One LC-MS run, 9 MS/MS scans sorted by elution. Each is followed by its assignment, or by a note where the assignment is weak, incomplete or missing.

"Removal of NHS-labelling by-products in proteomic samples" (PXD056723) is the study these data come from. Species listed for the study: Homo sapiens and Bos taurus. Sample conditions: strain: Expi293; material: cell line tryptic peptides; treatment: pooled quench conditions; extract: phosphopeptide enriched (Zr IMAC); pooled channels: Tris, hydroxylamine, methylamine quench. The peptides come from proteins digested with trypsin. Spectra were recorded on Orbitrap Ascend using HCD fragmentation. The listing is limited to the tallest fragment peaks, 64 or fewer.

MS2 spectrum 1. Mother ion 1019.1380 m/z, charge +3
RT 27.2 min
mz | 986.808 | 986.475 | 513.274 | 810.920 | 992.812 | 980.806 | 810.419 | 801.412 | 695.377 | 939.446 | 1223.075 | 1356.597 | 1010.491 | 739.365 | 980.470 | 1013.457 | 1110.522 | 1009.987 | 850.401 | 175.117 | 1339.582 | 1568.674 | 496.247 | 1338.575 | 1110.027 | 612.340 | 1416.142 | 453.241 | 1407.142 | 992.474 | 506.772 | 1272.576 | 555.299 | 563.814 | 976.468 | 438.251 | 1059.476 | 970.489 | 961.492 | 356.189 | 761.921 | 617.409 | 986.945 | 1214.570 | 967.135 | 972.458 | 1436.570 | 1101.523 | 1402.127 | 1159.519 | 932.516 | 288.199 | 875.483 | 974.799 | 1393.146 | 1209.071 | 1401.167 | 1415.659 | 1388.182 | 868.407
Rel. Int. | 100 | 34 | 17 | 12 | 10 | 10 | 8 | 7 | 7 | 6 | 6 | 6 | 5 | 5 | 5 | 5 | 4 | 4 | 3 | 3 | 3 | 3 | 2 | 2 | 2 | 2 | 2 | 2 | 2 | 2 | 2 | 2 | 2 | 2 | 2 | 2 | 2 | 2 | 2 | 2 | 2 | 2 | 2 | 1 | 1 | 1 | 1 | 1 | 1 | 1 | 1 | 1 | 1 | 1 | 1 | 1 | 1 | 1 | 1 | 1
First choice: (tmtpro)-RREEGPPPPS(ph)PDGASSDAEPEPPSGR
Estimated probability: 0.90
Modified residues: a TMTpro tag on the N-terminus and phosphorylation on S10
Molecular formula: C118[13C]7H197N36[15N]2O49P
Cleavages seen: 12 of 25
Organism: Homo sapiens
Measured neutral mass: 3054.392 Da
Order not fixed by the main ion series: R1-R2, P9-S10, P11-D12, G13-D17, P20-E21, P22-G25
Fragment assignments:
mz,ion
175.12,y1
513.27,y5
739.37,y7
868.41,y8
939.45,y9
1356.60,y14
1568.67,y16
617.41,b2
438.25,b4^2+
932.52,b5
563.81,b7^2+
612.34,b8^2+
850.40,b12^2+
496.25,y5-NH3
1338.58,y14-H2O
506.77,b6-NH3^2+
555.30,b7-NH3^2+
695.38,b10-H3PO4^2+
801.41,b12-H3PO4^2+
1009.99,b17-H3PO4^2+
1110.03,b19-H3PO4^2+
1223.08,b21-H3PO4^2+
986.48,parent-H3PO4^3+
1013.46,parent-NH3^3+
986.81,parent-H3PO4^3+ isotope
1010.49,b17-H3PO4^2+ isotope
1110.52,b19-H3PO4^2+ isotope
1339.58,y14-H2O isotope

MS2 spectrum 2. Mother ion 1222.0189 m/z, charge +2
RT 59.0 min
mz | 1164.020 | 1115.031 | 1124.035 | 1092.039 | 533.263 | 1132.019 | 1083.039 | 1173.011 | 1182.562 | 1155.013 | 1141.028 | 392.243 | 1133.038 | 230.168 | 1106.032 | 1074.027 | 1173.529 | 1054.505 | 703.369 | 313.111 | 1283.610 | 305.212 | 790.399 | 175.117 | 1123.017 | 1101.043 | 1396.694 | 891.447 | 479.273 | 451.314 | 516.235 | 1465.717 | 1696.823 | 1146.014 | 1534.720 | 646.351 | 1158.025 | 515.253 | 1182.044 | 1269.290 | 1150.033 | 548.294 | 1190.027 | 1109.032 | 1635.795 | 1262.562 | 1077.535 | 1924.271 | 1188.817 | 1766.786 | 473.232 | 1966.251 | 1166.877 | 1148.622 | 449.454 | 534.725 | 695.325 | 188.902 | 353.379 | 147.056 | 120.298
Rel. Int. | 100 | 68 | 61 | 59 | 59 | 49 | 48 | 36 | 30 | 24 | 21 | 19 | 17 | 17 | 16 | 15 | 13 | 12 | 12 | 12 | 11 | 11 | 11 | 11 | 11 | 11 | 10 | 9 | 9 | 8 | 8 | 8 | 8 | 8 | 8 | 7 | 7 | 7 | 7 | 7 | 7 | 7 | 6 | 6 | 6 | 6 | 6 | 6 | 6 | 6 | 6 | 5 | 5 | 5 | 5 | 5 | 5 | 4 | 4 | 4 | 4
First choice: (tmtpro)-SSS(ph)M(ox)SS(ph)LTGAYTSGIPSSSR
Estimated probability: 0.45
Not ruled out: (tmtpro)-SSSM(ox)S(ph)S(ph)LTGAYTSGIPSSSR [0.35]; (tmtpro)-SSS(ph)M(ox)S(ph)SLTGAYTSGIPSSSR [0.10]
Organism: Homo sapiens
Measured neutral mass: 2442.023 Da
Fragment assignments (top candidate):
mz,ion
175.12,y1
533.26,y5
646.35,y6
703.37,y7
790.40,y8
891.45,y9
1054.51,y10
1182.56,y12
1283.61,y13
1396.69,y14
392.24,b1
479.27,b2
515.25,y5-H2O
516.24,y5-NH3
1465.72,y15-H3PO4
548.29,b3-H3PO4
695.33,b4-H3PO4
305.21,cleaved tag

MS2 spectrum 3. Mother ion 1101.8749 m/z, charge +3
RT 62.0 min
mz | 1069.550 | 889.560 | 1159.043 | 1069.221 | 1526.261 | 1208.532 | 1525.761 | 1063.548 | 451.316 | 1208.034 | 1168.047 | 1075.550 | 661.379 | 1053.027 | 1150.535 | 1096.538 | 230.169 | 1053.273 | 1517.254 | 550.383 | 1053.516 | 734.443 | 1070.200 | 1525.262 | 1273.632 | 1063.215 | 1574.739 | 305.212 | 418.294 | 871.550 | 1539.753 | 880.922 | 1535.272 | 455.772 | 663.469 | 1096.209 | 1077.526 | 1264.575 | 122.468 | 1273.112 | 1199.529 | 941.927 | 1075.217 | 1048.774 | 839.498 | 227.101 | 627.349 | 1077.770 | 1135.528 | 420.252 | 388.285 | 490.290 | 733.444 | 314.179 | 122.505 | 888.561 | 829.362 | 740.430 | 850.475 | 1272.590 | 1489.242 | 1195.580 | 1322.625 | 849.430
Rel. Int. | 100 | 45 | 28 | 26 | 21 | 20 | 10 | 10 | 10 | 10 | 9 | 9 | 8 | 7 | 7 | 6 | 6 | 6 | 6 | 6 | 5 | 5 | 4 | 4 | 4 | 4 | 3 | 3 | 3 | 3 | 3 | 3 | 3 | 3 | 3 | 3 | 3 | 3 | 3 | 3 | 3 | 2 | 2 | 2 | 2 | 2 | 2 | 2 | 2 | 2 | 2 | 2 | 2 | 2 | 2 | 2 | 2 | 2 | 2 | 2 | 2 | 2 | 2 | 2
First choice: (tmtpro)-LGADESEEEGRRGSLS(ph)NAGDPEIVK(tmtpro)
Estimated probability: 0.50
Not ruled out: (tmtpro)-LGADESEEEGRRGS(ph)LSNAGDPEIVK(tmtpro) [0.40]
Organism: Homo sapiens
Measured neutral mass: 3302.603 Da
Fragment assignments (top candidate):
mz,ion
451.32,y1
550.38,y2
663.47,y3
889.56,y5
418.29,b1
661.38,b4
1135.53,b8
1264.58,b9
1208.03,b20^2+
871.55,y5-H2O
880.92,b14-NH3^2+
1159.04,b20-H3PO4^2+
1069.22,parent-H3PO4^3+
305.21,cleaved tag
1208.53,b20^2+ isotope

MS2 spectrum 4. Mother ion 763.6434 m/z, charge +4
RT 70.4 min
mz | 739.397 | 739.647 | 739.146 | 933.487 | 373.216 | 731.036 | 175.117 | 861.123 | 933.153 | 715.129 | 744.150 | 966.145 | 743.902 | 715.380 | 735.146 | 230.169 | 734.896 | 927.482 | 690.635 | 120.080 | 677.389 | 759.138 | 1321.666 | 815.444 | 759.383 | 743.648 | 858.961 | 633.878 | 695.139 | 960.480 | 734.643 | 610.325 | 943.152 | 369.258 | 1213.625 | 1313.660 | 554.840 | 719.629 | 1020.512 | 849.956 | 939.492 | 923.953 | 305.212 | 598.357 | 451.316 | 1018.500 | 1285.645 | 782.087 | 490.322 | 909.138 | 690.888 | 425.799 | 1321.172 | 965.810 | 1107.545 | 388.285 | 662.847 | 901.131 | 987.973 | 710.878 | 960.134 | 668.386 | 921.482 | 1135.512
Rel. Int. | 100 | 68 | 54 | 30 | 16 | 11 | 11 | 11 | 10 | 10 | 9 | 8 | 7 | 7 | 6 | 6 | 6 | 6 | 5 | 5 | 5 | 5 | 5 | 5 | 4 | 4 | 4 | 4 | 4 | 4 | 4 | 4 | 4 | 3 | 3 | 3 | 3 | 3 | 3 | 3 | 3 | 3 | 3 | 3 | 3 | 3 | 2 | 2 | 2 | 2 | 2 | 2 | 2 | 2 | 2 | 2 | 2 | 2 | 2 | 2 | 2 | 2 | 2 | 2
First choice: (tmtpro)-K(tmtpro)LEESASFESLSPSSRPAS(ph)PTR
Estimated probability: 0.90
Modified residues: a TMTpro tag on the N-terminus, a TMTpro tag on K1 and phosphorylation on S19
Molecular formula: C116[13C]14H214N31[15N]4O46P
Cleavages seen: 13 of 21
Organism: Homo sapiens
Measured neutral mass: 3050.544 Da
Order not fixed by the main ion series: F8-E9, L11-S12, P13-R16, P17-S19, P20-T21
Fragment assignments:
mz,ion
175.12,y1
373.22,y3
1135.51,y10
369.26,b1^2+
425.80,b2^2+
490.32,b3^2+
554.84,b4^2+
598.36,b5^2+
633.88,b6^2+
677.39,b7^2+
815.44,b9^2+
858.96,b10^2+
782.09,b16^3+
610.33,y6-H3PO4
662.85,y13-H3PO4^2+
987.97,y19-H3PO4^2+
668.39,b7-H2O^2+
849.96,b10-H2O^2+
739.15,parent-H3PO4^4+
759.14,parent-H2O^4+
759.38,parent-NH3^4+
120.08,immonium F
305.21,cleaved tag
739.40,parent-H3PO4^4+ isotope
739.65,parent-H3PO4^4+ 2nd isotope

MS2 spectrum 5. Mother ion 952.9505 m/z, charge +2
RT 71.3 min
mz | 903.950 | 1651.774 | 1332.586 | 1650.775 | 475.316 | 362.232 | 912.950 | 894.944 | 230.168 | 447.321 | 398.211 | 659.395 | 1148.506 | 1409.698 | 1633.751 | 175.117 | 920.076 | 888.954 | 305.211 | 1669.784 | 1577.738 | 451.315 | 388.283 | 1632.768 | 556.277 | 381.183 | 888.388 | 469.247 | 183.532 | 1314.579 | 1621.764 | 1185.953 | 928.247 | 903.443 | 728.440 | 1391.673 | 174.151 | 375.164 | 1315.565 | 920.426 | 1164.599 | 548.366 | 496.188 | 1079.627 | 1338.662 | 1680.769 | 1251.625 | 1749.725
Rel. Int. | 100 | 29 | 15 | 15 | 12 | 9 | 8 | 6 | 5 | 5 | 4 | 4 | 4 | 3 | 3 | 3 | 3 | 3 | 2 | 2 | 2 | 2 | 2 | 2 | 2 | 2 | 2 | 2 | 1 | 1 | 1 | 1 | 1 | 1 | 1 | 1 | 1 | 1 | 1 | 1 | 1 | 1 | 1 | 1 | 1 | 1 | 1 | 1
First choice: (tmtpro)-GLPSPYNMSSAPGS(ph)R
Estimated probability: 0.90
Modified residues: a TMTpro tag on the N-terminus and phosphorylation on S14
Molecular formula: C72[13C]7H127N20[15N]2O28PS
Cleavages seen: 8 of 14
Measured neutral mass: 1903.886 Da
Order not fixed by the main ion series: P3-S4, P5-M8, P12-S14
Fragment assignments:
mz,ion
175.12,y1
496.19,y4
362.23,b1
475.32,b2
659.40,b4
1164.60,b8
1251.63,b9
1338.66,b10
1409.70,b11
398.21,y4-H3PO4
469.25,y5-H3PO4
556.28,y6-H3PO4
888.39,y9-H3PO4
1148.51,y11-H3PO4
1332.59,y13-H3PO4
1391.67,b11-H2O
1632.77,b14-H3PO4
447.32,a2
903.95,parent-H3PO4^2+
375.16,internal PYN
305.21,cleaved tag

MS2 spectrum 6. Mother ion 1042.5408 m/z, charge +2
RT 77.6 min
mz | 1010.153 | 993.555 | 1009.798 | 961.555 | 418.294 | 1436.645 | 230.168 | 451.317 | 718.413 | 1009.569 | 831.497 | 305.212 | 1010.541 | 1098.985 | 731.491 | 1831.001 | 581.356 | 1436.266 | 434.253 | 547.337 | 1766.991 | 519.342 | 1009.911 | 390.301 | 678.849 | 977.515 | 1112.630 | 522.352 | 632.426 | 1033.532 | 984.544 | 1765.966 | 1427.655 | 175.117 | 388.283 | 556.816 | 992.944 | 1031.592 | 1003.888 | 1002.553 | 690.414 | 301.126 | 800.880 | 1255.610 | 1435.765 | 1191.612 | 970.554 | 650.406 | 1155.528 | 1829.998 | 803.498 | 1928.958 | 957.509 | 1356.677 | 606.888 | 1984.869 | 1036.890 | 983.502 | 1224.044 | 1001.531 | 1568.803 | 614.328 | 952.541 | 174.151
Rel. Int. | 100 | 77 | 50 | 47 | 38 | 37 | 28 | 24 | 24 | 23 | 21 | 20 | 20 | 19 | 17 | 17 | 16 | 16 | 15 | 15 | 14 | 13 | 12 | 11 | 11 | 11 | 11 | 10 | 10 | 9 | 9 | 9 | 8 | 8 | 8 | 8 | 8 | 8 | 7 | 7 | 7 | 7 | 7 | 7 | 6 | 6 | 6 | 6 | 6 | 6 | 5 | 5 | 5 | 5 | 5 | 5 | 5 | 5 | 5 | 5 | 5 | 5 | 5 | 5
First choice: (tmtpro)-ITLVS(ph)SGSGTM(ox)GAAK(tmtpro)
Estimated probability: 0.50
Not ruled out: (tmtpro)-ITLVSS(ph)GSGTM(ox)GAAK(tmtpro) [0.25]; (tmtpro)-ITLVSSGS(ph)GTM(ox)GAAK(tmtpro) [0.15]
Organism: Homo sapiens
Measured neutral mass: 2083.067 Da
Fragment assignments (top candidate):
mz,ion
451.32,y1
522.35,y2
650.41,y4
418.29,b1
519.34,b2
632.43,b3
731.49,b4
1255.61,y11-H3PO4
1568.80,y14-H3PO4
1031.59,b8-H3PO4
390.30,a1
993.56,parent-H3PO4^2+
1010.54,parent-CH4SO^2+
1033.53,parent-H2O^2+
305.21,cleaved tag

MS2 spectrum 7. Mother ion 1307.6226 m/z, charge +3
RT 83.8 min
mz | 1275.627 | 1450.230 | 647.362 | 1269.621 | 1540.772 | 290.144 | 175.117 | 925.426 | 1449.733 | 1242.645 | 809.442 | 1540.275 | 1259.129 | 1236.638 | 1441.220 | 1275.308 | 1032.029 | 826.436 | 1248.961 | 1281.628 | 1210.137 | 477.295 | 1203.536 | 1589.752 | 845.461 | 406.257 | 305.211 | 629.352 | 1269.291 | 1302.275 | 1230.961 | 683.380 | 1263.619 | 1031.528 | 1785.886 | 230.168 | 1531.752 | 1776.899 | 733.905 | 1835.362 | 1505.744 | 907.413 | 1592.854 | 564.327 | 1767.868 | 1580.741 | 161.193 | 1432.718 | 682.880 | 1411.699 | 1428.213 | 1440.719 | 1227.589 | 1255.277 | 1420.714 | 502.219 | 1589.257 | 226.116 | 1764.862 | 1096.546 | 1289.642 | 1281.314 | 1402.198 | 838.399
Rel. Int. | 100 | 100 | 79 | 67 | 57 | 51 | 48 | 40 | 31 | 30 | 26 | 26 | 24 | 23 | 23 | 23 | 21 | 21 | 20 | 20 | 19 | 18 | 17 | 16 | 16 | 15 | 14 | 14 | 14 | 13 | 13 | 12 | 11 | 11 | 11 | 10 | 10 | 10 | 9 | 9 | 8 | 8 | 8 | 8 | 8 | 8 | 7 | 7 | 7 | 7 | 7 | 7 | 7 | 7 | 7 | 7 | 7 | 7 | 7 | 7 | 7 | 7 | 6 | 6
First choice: (tmtpro)-TAST(ph)PT(ph)PPQTGGGLEPQANGETPQVAVIVRPDDR
Estimated probability: 0.45
Not ruled out: (tmtpro)-TAST(ph)PTPPQT(ph)GGGLEPQANGETPQVAVIVRPDDR [0.35]
Organism: Homo sapiens
Measured neutral mass: 3919.846 Da
Fragment assignments (top candidate):
mz,ion
175.12,y1
290.14,y2
502.22,y4
682.88,y12^2+
826.44,y15^2+
1031.53,y19^2+
1449.73,y28^2+
406.26,b1
477.30,b2
564.33,b3
1440.72,y28-H2O^2+
1441.22,y28-NH3^2+
647.36,b4-H3PO4
925.43,b6-H3PO4
305.21,cleaved tag
1032.03,y19^2+ isotope
1450.23,y28^2+ isotope

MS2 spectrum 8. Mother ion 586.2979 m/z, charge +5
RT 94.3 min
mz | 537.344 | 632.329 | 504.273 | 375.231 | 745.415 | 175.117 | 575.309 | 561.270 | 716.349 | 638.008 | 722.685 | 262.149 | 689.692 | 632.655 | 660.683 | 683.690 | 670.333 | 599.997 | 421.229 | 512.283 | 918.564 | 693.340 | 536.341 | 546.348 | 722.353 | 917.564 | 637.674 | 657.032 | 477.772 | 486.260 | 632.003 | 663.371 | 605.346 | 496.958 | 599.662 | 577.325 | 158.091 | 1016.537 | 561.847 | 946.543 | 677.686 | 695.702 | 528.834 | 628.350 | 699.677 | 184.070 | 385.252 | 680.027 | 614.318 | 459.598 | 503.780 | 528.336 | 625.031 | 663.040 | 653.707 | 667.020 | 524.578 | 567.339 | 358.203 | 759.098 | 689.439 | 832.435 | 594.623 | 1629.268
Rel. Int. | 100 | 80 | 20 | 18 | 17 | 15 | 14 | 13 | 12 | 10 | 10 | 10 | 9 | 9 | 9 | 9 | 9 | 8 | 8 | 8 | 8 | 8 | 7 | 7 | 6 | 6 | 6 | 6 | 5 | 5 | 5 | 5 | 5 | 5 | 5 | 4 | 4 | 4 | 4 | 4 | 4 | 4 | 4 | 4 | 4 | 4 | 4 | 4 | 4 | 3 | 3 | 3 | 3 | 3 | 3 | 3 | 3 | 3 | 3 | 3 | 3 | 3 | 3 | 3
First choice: (tmtpro)-S(ph)RHSSIS(ph)PVRLPLNSSLGAELSR
Estimated probability: 0.40
Not ruled out: (tmtpro)-SRHSS(ph)IS(ph)PVRLPLNSSLGAELSR [0.25]; (tmtpro)-SRHS(ph)SIS(ph)PVRLPLNSSLGAELSR [0.25]
Measured neutral mass: 2926.453 Da
Fragment assignments (top candidate):
mz,ion
175.12,y1
262.15,y2
375.23,y3
504.27,y4
575.31,y5
632.33,y6
745.42,y7
832.44,y8
524.58,b10^3+
594.62,b12^3+
670.33,b14^3+
158.09,y1-NH3
358.20,y3-NH3
486.26,y4-H2O
614.32,y6-H2O
421.23,b5-H3PO4^2+
477.77,b6-H3PO4^2+
561.27,b7-H3PO4^2+

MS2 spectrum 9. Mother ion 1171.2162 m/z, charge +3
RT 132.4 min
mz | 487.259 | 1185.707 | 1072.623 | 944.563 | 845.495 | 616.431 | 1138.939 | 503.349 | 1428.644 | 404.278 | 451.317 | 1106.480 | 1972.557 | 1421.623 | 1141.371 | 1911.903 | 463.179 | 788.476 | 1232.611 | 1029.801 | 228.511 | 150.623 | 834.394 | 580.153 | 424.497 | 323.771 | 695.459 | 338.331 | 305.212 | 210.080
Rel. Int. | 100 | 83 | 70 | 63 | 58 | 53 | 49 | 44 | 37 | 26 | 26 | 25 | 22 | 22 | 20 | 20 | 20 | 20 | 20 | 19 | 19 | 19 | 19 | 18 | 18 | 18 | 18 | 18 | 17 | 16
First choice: (tmtpro)-VVLGDGVQLPPGDYSTT(ph)PGGTLFSTT(ph)PGGTR
Estimated probability: 0.20
Not ruled out: (tmtpro)-VVLGDGVQLPPGDYSTT(ph)PGGTLFS(ph)TTPGGTR [0.15]; (tmtpro)-VVLGDGVQLPPGDYS(ph)TTPGGTLFSTT(ph)PGGTR [0.10]; (tmtpro)-VVLGDGVQLPPGDYS(ph)TTPGGTLFS(ph)TTPGGTR [0.10]
Measured neutral mass: 3510.627 Da
Fragment assignments (top candidate):
mz,ion
487.26,y5
1428.64,y14
404.28,b1
503.35,b2
616.43,b3
788.48,b5
845.50,b6
944.56,b7
1072.62,b8
1185.71,b9
305.21,cleaved tag